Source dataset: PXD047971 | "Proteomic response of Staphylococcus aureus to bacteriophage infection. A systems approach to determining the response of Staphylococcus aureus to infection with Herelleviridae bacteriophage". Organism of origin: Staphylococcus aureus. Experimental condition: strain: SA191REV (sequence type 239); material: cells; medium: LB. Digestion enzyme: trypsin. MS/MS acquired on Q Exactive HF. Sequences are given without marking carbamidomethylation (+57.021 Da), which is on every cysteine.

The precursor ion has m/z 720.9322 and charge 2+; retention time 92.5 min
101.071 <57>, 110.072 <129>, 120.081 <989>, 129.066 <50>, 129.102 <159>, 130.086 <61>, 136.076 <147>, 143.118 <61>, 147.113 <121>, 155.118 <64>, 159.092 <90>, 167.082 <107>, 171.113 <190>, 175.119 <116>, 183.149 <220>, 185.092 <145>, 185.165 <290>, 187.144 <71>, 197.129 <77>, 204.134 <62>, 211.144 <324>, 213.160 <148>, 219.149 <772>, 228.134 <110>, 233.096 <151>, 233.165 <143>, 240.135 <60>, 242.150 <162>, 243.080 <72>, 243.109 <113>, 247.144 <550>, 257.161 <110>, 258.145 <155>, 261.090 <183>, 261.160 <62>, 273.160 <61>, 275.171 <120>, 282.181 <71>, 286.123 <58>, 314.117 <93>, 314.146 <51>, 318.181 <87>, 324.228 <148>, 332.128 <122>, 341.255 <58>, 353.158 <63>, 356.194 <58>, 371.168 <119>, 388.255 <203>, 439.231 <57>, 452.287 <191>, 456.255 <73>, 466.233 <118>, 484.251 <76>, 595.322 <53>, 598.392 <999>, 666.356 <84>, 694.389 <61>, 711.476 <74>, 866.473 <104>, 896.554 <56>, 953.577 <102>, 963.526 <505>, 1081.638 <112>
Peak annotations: 101.071 [Q immonium]; 120.081 [F immonium]; 129.066 [internal GA]; 129.102 [y1-H2O]; 130.086 [y1-NH3]; 143.118 [internal IG-CO]; 147.113 [y1]; 171.113 [internal IG]; 183.149 [internal IP-CO]; 211.144 [internal IP]; 219.149 [a2]; 233.165 [internal FI-CO]; 242.150 [internal LQ]; 243.109 [internal GAGG]; 247.144 [b2]; 257.161 [y2-H2O]; 258.145 [y2-NH3]; 261.160 [internal FI]; 275.171 [y2]; 282.181 [internal AIP]; 318.181 [internal FIG]; 324.228 [internal IPL]; 388.255 [y3]; 452.287 [internal PLLQ]; 598.392 [y5]; 711.476 [y6]; 896.554 [y9]; 953.577 [y10]; 1081.638 [y12]
Ranking:
#1 VFIGAGGGAIPLLQK - very strong, 99%
Theoretical neutral mass: 1439.8500 Da | Neutral mass: 1439.850 Da | Peptide ends: one end was not made by the enzyme | Order not shown by the fragments: V1-F2, G4-A5, G7-A9, P11-L12